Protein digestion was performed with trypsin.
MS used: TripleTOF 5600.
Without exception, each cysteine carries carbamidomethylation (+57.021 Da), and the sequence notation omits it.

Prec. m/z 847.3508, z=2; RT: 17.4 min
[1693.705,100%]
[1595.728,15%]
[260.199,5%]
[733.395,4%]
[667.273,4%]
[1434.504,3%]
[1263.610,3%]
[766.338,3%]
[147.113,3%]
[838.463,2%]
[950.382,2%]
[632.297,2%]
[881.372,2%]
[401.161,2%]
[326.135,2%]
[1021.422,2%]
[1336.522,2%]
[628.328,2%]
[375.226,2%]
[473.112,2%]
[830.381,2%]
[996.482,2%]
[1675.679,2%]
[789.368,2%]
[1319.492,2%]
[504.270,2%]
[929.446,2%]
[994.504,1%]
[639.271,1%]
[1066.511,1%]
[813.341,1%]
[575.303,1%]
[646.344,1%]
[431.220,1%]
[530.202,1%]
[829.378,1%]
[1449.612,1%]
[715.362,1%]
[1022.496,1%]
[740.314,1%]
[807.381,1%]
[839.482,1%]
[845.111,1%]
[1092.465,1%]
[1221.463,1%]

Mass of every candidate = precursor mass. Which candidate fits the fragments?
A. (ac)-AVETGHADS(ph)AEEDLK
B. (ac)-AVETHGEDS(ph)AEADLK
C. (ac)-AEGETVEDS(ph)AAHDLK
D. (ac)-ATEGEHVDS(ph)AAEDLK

Best fit: D
Matched b and y ions: 6 for A, 10 for B, 6 for C and 15 for D.

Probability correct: 99%
Interpreted peaks: 147.113: y1+; 260.199: y2+; 326.135: b3-H2O+; 375.226: y3+; 401.161: b4+; 504.270: y4+; 530.202: b5+; 575.303: y5+; 628.328: y6-H2O+; 646.344: y6+; 667.273: b6+; 715.362: y7-H3PO4+; 740.314: y13++; 766.338: b7+; 813.341: y7+; 830.381: y8-H3PO4+; 881.372: b8+; 929.446: y9-H3PO4+; 950.382: b9-H3PO4+; 1021.422: b10-H3PO4+; 1066.511: y10-H3PO4+; 1092.465: b11-H3PO4+; 1319.492: b12+; 1336.522: b13-H3PO4+; 1434.504: b13+; 1449.612: b14-H3PO4+; 1693.705: p+